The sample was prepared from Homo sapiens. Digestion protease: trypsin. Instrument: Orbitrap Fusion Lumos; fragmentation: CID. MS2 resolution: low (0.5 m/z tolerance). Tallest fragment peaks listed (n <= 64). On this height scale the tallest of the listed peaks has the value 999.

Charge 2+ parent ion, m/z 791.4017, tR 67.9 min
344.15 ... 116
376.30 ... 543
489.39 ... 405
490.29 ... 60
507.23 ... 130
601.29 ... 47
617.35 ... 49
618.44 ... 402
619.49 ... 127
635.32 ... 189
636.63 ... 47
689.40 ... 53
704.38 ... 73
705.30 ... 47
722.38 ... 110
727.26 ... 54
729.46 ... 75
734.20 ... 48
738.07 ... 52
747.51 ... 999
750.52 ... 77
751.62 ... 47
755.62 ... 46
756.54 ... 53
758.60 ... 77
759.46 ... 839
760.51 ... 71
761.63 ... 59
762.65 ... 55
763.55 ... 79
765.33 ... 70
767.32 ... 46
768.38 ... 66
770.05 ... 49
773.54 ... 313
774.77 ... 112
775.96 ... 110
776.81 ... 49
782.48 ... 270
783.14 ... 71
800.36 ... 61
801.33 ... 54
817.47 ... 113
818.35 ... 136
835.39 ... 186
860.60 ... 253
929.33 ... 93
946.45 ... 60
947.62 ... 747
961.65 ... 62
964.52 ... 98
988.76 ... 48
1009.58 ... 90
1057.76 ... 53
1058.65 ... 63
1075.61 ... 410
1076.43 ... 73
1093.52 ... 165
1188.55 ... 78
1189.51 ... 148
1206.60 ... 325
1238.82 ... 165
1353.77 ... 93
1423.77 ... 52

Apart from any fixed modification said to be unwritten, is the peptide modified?
Yes. Mods: a TMT 6/10/11-plex tag on K11.

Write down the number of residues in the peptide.
Length: 11 residues.

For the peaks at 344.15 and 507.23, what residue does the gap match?
The peaks are 163.08 apart, matching tyrosine (Y) with residue mass 163.06.

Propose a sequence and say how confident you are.
NNDYQSIEELK(+229.16)
Posterior probability: 0.99

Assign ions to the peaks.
{"y4": 747.51, "y6": 947.62, "y1": 376.30, "y7": 1075.61, "y2": 489.39, "y3": 618.44, "b10": 1206.60, "p-H2O++": 782.48, "y5": 860.60, "b5": 635.32, "b7": 835.39, "y8": 1238.82, "b9": 1093.52, "b10-NH3": 1189.51, "b7-NH3": 818.35, "b4": 507.23, "y3 isotope": 619.49, "b3": 344.15, "b7-H2O": 817.47, "b6": 722.38, "b8": 964.52, "y9": 1353.77, "b10-H2O": 1188.55, "y4-H2O": 729.46, "b6-H2O": 704.38, "y7-NH3": 1058.65, "b8-H2O": 946.45, "y7-H2O": 1057.76, "b5-H2O": 617.35}

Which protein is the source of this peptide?
Bromodomain-containing protein 7 (BRD7, Q9NPI1), residues 187 to 197.

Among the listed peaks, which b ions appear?
b3, b4, b5, b6, b7, b8, b9 and b10.

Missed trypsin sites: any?
Missed sites: 0.

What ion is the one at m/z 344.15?
It is b3 at m/z 344.15: the first 3 residues (NND), charge 1+.